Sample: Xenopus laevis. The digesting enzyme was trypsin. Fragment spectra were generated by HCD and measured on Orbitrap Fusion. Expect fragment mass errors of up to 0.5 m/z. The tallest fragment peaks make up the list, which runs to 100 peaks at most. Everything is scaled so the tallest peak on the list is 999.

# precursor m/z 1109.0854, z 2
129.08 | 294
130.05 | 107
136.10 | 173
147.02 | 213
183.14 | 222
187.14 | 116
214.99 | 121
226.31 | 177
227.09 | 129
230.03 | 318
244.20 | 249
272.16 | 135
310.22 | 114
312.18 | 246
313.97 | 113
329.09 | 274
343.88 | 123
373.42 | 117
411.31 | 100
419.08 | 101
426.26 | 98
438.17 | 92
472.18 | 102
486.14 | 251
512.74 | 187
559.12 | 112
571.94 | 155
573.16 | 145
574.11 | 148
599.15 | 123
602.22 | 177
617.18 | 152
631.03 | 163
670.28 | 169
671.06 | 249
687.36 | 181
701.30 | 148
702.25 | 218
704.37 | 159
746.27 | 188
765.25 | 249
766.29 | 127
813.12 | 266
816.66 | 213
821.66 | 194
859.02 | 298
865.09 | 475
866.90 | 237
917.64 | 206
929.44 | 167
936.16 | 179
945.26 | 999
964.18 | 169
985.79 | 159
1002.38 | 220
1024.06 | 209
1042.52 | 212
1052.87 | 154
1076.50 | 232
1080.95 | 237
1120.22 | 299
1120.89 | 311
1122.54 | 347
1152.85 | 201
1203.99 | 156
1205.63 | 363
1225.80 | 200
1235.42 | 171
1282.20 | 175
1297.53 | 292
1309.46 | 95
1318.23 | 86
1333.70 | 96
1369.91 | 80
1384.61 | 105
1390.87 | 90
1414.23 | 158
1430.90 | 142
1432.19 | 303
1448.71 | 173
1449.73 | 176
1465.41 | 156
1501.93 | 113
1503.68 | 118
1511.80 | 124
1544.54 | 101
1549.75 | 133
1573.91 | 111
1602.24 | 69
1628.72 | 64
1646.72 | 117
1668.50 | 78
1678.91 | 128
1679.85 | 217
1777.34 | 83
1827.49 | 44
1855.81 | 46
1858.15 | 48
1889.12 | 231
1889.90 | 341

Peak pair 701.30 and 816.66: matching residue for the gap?
The match is aspartate (D): gap 115.36, residue mass 115.03.

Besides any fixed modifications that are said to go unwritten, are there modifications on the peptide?
No, nothing to report.

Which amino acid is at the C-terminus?
Lysine [K].

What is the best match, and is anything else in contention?
NDVPITEDQYLLDALELKK (confidence 99%)

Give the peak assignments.
- y1-H2O, 129.08
- Imm-Y, 136.10
- y1, 147.02
- b2, 230.03
- b3-NH3, 312.18
- b3, 329.09
- b4, 426.26
- y6, 701.30
- y7, 816.66
- y8, 929.44
- y16++, 945.26
- y9, 1042.52
- y10, 1205.63
- y11, 1333.70
- b12-NH3, 1384.61
- y12, 1448.71
- y12 13C, 1449.73
- y14, 1678.91
- y16, 1889.12

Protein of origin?
LOC100037176 protein (LOC100037176, A2VD69), residues 188 to 206.

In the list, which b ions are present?
b2, b3 and b4.